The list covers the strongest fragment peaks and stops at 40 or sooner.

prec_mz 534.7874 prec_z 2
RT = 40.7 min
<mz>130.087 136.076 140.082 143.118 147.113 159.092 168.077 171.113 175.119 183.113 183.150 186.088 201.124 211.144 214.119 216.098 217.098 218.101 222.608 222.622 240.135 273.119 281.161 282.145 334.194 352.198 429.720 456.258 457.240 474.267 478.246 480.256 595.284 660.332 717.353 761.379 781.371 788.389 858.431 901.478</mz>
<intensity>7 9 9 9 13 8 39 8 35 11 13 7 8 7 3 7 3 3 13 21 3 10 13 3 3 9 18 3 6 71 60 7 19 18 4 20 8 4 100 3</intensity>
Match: IPPTGEIADR
Conf.: near certain
Competing matches: -
Mods: none | Molecular formula: C46H77N13O16 | Precursor mass error: -0.8 ppm | Intensity explained: 58% | Bonds covered: 6 of 9 | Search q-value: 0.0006 | From protein: 5-methyltetrahydropteroyltriglutamate--homocysteine S-methyltransferase (KK1_014786, A0A151SX55) | Position in protein: 705-714
Peak labels: 175.119 y1 | 474.267 y4 | 660.332 y6 | 761.379 y7 | 858.431 y8 | 429.720 y8++ | 478.246 y9++ | 211.144 b2 | 273.119 y2-NH3 | 456.258 y4-H2O | 457.240 y4-NH3 | 183.150 a2

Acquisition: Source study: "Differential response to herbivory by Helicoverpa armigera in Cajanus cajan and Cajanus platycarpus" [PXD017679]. The sample comes from Cajanus cajan. The sample: material: leaf. Enzyme used for proteolysis: trypsin. Acquisition was done on Q Exactive HF.